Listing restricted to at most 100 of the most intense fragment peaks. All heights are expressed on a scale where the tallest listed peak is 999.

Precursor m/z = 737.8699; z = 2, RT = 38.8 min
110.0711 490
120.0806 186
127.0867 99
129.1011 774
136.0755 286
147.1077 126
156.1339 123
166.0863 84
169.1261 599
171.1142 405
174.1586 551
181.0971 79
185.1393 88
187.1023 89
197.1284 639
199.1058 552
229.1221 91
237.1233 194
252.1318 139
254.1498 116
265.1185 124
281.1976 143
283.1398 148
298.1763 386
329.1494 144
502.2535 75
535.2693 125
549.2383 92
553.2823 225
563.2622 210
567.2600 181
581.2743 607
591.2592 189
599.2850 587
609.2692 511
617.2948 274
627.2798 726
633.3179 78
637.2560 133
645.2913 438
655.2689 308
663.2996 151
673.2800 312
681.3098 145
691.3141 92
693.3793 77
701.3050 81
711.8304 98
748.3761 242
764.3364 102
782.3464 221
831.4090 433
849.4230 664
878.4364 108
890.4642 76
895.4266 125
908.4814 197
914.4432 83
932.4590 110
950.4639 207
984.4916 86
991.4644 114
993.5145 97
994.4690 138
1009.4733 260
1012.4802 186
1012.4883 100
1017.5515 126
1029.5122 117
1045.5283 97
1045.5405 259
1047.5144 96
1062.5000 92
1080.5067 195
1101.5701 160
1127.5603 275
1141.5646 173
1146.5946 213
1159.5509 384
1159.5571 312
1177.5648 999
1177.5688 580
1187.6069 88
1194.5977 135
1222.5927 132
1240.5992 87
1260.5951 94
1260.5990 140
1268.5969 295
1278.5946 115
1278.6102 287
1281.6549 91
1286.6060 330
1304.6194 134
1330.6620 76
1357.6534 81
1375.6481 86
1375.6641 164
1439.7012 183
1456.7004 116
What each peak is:
  166.0863 y1 +F
  329.1494 y2 +Y
  567.2600 y4 +HT
  782.3464 y6 +TN
  895.4266 y7 +I
  1009.4733 y8 +N
  1080.5067 y9 +A
  1177.5648 y10 +P
  1278.6102 y11 +T
  1375.6641 y12 +P
  197.1284 b2 +VP
  298.1763 b3 +T
  908.4814 b9
  1045.5405 b10 +H
  1146.5946 b11 +T
  764.3364 y6-H2O
  991.4644 y8-H2O
  1062.5000 y9-H2O
  1159.5509 y10-H2O
  1260.5990 y11-H2O
  1357.6534 y12-H2O
  890.4642 b9-H2O
  1017.5515 a10
  283.1398 internal-PAN
  110.0711 imm(H)
  120.0806 imm(F)
  136.0755 imm(Y)
Match: VPTPANITNHTYF
Confidence: high
PTMs: none; Elemental formula: C68H99N17O20; Mass error: +0.0 ppm; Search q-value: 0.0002; Neutral mass: 1473.725 Da; Cleavage: one end was not made by the enzyme; Order taken from the database: T8-N9

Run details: Protease for the digest: trypsin.